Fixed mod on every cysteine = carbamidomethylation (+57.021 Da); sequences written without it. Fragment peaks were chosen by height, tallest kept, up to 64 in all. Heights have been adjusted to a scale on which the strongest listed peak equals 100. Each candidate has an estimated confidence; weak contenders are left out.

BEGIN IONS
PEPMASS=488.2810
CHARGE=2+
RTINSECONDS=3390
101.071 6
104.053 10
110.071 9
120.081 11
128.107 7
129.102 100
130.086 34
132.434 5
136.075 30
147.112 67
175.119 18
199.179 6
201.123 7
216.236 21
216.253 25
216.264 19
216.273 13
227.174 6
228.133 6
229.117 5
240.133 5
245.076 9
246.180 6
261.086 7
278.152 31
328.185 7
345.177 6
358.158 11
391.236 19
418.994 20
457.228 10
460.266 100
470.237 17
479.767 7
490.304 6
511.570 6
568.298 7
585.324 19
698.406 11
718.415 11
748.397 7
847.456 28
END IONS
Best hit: KEDIVLMK (very high)
Monoisotopic mass: 974.5471 Da | Mass error: +0.4 ppm | Intensity explained: 51% | Cleavages seen: 6 of 7 | Protein match: 2-nitropropane dioxygenase, NPD (NAMH_0510, B9L8H0) | Protein positions: 263-270 | Residues whose order the peaks leave open: D3-I4
Assignments: M immonium at 104.053, y1-H2O at 129.102, y1-NH3 at 130.086, y1 at 147.112, b2-H2O at 240.133, y2 at 278.152, DIV internal at 328.185, a3 at 345.177, EDI internal at 358.158, y3 at 391.236, EDIV internal at 457.228, precursor-NH3++ at 479.767, y4 at 490.304, b5-NH3 at 568.298, b5 at 585.324, b6 at 698.406, y6 at 718.415, y7 at 847.456

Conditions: Organism: Nautilia sp. PV-1. Sample conditions: strain: PV-1; material: cells; genome: NZ_CP026530. The proteins were cleaved with trypsin. Instrument used: Q Exactive HF.